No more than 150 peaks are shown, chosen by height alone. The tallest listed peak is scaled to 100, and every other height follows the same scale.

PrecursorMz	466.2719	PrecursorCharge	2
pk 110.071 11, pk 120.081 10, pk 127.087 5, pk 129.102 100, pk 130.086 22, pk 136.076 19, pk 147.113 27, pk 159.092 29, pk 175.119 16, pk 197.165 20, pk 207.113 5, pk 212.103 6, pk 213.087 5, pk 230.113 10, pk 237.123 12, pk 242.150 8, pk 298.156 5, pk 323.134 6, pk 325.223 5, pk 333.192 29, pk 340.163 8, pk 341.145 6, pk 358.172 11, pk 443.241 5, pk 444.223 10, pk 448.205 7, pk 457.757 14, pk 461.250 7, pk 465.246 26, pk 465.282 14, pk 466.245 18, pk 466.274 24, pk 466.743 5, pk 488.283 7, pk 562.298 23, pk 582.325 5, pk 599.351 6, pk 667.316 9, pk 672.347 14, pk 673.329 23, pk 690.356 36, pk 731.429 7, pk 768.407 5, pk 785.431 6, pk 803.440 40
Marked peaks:
y1 +K	147.113
y2 +W	333.192
y3 +Q	461.250
y4 +T	562.298
y5 +Q	690.356
y6 +I	803.440
b5	599.351
b6 +W	785.431
y1-H2O	129.102
y1-NH3	130.086
y3-H2O	443.241
y3-NH3	444.223
y5-H2O	672.347
y5-NH3	673.329
b5-NH3	582.325
b6-NH3	768.407
p-NH3(2+)	457.757
p(2+)	466.274
int. QT-H2O	212.103
int. QT	230.113
int. IQ	242.150
int. QTQ-H2O	340.163
int. QTQ	358.172
immonium W	159.092
Putative peptide: KIQTQWK
Conf.: 99%
Next best: none
PTMs: none
Monoisotopic mass: 930.5287 Da
Error: +0.6 ppm
Share of listed intensity explained: 68%
Taxon: Homo sapiens
Observed mass: 930.529 Da
Order not fixed by the main ion series: none

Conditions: organism=Homo sapiens. Sample conditions: clinical group: histologically normal; time: adult; material: ovary; extract: SDS-PAGE gel protein fractionation; method: gel fractionation, LTQ Orbitrap Elite; fraction: 09. Digestion: trypsin. Fragmentation = HCD.